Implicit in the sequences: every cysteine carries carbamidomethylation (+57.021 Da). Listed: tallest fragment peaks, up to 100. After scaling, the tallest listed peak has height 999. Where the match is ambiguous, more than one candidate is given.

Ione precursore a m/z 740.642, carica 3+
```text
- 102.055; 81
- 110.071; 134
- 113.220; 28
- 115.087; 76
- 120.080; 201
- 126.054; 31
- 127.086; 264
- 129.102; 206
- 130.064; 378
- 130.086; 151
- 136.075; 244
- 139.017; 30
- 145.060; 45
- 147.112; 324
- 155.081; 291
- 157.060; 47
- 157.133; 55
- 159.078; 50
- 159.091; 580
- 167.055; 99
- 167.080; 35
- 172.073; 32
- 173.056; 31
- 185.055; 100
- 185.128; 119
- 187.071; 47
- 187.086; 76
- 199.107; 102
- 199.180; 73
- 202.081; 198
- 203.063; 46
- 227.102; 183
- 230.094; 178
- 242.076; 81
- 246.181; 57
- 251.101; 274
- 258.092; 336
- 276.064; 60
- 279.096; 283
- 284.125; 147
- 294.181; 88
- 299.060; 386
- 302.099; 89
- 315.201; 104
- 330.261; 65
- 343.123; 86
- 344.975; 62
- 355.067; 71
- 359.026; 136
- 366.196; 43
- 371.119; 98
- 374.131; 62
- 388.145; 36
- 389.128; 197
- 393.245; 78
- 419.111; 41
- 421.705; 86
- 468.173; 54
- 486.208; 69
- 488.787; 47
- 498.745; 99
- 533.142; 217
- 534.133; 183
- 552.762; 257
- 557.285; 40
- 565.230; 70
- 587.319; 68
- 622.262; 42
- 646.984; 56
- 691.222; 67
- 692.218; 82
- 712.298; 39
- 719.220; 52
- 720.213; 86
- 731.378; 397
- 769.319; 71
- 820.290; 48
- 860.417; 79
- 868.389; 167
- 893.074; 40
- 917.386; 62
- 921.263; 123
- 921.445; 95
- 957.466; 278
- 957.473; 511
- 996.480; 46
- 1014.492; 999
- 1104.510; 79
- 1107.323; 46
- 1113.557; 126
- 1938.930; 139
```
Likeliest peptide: SDGEPCCDWVGPEGSGHFVK
Conf.: very strong
Mods: only the fixed ones; Theoretical neutral mass: 2218.9048 Da; Explained intensity: 45%; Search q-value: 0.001; Source protein: 6-phosphogluconate dehydrogenase, decarboxylating (DASC09_037920, A0AAV5QPG0); Precursor neutral mass: 2218.904 Da
Fragment ions: 147.112 -> y1, 246.181 -> y2, 393.245 -> y3, 587.319 -> y5, 731.378 -> y7, 366.196 -> y7++, 860.417 -> y8, 957.473 -> y9, 1014.492 -> y10, 1113.557 -> y11, 557.285 -> y11++, 203.063 -> b2, 389.128 -> b4, 921.263 -> b8, 1107.323 -> b9, 129.102 -> y1-H2O, 130.086 -> y1-NH3, 421.705 -> y8-H2O++, 996.480 -> y10-H2O, 498.745 -> y10-H2O++, 185.055 -> b2-H2O, 242.076 -> b3-H2O, 371.119 -> b4-H2O, 468.173 -> b5-H2O, 202.081 -> internal GSG, 533.142 -> internal PCCD, 565.230 -> internal PEGSGH, 719.220 -> internal PCCDW, 102.055 -> imm E, 110.071 -> imm H, 120.080 -> imm F, 159.091 -> imm W

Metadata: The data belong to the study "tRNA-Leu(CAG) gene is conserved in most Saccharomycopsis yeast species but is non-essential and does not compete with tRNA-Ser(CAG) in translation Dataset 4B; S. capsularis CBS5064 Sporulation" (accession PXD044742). Biological source: Saccharomycopsis capsularis. Sample details: strain: CBS 5064; material: cells; treatment: sporulation conditions; medium: YM agar; time: 24 days at 25 °C. Proteins were cut into peptides with trypsin. What were the spectra measured on? Q Exactive. The peak lists were processed by MaxQuant, which moves fragments of known charge to their 1+ m/z.